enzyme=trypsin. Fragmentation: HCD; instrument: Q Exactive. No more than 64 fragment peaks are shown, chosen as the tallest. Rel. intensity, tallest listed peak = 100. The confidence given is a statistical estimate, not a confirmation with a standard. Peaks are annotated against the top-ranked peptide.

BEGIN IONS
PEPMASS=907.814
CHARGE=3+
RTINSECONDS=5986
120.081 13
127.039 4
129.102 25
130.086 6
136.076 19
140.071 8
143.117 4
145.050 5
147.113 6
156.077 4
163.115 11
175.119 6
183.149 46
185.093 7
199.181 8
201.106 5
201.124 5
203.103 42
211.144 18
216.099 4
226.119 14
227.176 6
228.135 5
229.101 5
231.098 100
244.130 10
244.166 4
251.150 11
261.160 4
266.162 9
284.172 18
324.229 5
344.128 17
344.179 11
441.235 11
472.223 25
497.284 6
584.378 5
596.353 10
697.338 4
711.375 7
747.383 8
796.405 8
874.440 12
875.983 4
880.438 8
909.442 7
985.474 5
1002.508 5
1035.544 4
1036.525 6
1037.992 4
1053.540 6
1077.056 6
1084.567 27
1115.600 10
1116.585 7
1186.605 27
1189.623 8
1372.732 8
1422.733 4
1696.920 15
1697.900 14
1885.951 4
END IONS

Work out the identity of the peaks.
147.113 [y1 +K], 284.172 [y2 +H], 497.284 [y4 +NV], 596.353 [y5 +V], 711.375 [y6 +D], 874.440 [y7 +Y], 1002.508 [y8 +Q], 1115.600 [y9 +L], 1372.732 [y12 +GSI], 1696.920 [y15 +PQV], 1084.567 [y19 2+], 1189.623 [y21 2+ +PI], 231.098 [b2 +TE], 344.179 [b3 +I], 441.235 [b4 +P], 747.383 [b14 2+], 129.102 [y1-H2O], 130.086 [y1-NH3], 266.162 [y2-H2O], 985.474 [y8-NH3], 203.103 [a2], 183.149 [IP-CO internal], 199.181 [IL-CO internal], 201.106 [PM-CO internal], 201.124 [SI internal], 211.144 [IP internal], 226.119 [PQ internal], 227.176 [IL internal], 228.135 [QV internal], 229.101 [PM internal], 244.130 [DK internal], 324.229 [IPI internal], 344.128 [PMD internal], 472.223 [PMDK internal], 697.338 [PMDKPQ internal], 136.076 [imm(Y)]

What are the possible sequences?
- TEIPIPMDKPQVGSILQYDVNVHK - 99%

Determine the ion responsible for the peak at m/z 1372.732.
Ion: y12. m/z: 1372.732. Corresponds to the last 12 residues (GSILQYDVNVHK), charge 1+.

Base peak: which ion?
It is b2 at m/z 231.098: the first 2 residues (TE), charge 1+.

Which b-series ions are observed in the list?
b2, b3, b4 and b14.